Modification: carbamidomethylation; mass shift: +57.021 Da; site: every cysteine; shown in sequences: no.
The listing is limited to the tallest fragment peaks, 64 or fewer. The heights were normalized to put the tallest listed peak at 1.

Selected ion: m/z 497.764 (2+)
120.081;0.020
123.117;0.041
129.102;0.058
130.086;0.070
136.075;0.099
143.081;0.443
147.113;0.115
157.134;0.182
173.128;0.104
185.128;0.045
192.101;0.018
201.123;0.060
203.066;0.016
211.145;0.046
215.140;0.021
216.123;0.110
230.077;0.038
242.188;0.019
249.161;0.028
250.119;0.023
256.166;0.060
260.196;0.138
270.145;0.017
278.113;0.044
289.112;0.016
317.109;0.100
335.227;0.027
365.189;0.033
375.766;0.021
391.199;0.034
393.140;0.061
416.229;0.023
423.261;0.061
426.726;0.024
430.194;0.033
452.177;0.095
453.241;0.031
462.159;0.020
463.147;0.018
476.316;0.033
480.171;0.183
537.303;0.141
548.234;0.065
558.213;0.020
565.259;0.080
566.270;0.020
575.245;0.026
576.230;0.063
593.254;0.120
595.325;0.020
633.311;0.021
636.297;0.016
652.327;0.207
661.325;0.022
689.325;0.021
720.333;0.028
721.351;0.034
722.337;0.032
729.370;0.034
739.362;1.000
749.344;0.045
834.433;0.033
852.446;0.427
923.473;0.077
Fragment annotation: y(1)+ (147.113), y(2)+ (260.196), y(3)+ (423.261), y(4)+ (537.303), y(5)+ (652.327), y(6)+ (739.362), y(7)+ (852.446), y(7)++ (426.726), b(2)+ (143.081), b(3)+ (256.166), y(1)-H2O+ (129.102), y(1)-NH3+ (130.086), y(2)-H2O+ (242.188), y(6)-H2O+ (721.351), y(6)-NH3+ (722.337), y(7)-H2O+ (834.433), y(8)-H2O++ (453.241), internal AL-CO (157.134), internal LS-CO (173.128), internal AL (185.128), internal LS (201.123), internal SD (203.066), internal DN (230.077), internal NY-CO (250.119), internal NY (278.113), internal SDN (317.109), internal NYL (391.199), internal DNY (393.140), internal LSDN (430.194), internal SDNY (480.171), imm Y (136.075)
Putative IDs:
1. AALSDNYLK | 0.99
PTMs: none | Formula: C44H71N11O15 | Calculated monoisotopic mass: 993.5131 Da | Share of listed intensity explained: 76% | Bonds covered: 7 of 8 | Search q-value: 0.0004 | From protein: Phosphoenolpyruvate-dependent phosphotransferase system (ptsP, P37177) | Location: 284-292 | Peptide ends: one end was not made by the enzyme | Residues the ladder does not order: none

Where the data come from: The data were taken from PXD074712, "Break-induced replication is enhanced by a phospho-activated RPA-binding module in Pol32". The study's record names Escherichia coli and Saccharomyces cerevisiae. Sample conditions: material: recombinant Trx-Pol32 RBM (aa 248-264) fusion protein expressed in E. coli; treatment: in vitro kinase reaction with TAP-tagged Cdc7. The digestion used trypsin. MS instrument: Orbitrap Exploris 480 | fragmentation: HCD.